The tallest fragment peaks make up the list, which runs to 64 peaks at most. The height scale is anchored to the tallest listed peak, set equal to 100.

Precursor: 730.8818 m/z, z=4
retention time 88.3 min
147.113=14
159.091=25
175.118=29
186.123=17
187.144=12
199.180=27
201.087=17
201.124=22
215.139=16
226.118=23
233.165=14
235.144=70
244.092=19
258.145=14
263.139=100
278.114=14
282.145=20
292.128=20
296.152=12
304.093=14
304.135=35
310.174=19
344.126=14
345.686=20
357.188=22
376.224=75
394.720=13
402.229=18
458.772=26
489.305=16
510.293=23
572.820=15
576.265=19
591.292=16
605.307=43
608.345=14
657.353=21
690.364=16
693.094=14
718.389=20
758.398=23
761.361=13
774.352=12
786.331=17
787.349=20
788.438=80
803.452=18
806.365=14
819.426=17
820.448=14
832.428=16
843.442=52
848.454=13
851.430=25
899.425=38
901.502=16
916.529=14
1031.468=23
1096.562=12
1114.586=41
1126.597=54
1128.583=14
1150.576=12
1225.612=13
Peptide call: RAEPHVLLLDAGDQYQGTIWFTVYK (confidence 0.99)
Modifications: none; Chemical formula: C136H202N34O38; Precursor mass error: +2.1 ppm; Bond coverage: 14 of 24; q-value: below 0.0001; Source protein: 5'-nucleotidase (NT5E, Q05927); Location: 73-97; Observed mass: 2919.498 Da; Order not fixed by the main ion series: R1-E3, P4-H5, L9-D10, G12-Q14, Y15-Q16, G17-I19, T22-V23
Assigned peaks: 147.113 = y1 | 159.091 = imm W | 244.092 = int DAG | 296.152 = b5^2 | 310.174 = y2 | 345.686 = b6^2 | 357.188 = b3 | 402.229 = b7^2 | 458.772 = b8^2 | 510.293 = y4 | 572.820 = b10^2 | 591.292 = b5 | 608.345 = b11^2 | 657.353 = y5 | 690.364 = b6 | 758.398 = b14^2 | 803.452 = b7 | 843.442 = y6 | 916.529 = b8 | 1096.562 = y9-H2O | 1114.586 = y9 | 1225.612 = y10-NH3

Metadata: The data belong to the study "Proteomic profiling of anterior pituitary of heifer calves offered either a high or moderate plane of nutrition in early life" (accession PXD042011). The sample is from Bos taurus. Sample details: material: anterior pituitary; time: 21 weeks of age. The sample was digested using trypsin. Fragmentation by HCD; spectra measured on Q Exactive HF.